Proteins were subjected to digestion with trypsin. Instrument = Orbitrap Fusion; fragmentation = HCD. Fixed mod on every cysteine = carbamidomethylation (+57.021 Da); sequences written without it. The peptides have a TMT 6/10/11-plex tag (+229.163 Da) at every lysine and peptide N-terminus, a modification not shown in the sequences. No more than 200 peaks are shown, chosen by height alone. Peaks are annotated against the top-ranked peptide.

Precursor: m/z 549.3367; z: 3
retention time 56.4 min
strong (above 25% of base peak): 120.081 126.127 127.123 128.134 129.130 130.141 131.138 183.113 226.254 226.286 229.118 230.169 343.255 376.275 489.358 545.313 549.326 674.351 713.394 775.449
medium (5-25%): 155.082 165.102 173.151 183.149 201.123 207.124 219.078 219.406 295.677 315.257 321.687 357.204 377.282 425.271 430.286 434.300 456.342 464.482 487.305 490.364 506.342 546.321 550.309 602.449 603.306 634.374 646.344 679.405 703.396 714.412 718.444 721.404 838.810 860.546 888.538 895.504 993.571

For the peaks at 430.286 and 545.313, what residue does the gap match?
Observed 115.027, residue mass 115.027, matched to aspartate (D).

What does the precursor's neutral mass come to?
The value is 1644.988 Da, the product of (m/z − 1.00728) and 3.

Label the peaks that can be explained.
376.275 y_1, 489.358 y_2, 602.449 y_3, 430.286 b_2, 545.313 b_3, 713.394 b_5, 895.504 b_7-H2O, 230.169 tag ion, 126.127 reporter, 127.123 reporter, 128.134 reporter, 129.130 reporter, 130.141 reporter, 131.138 reporter, 377.282 y_1 M+1, 490.364 y_2 M+1, 546.321 b_3 M+1

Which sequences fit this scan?
* SIDPALSMLIK - 98%

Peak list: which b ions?
b2, b3 and b5.

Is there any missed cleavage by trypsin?
Zero.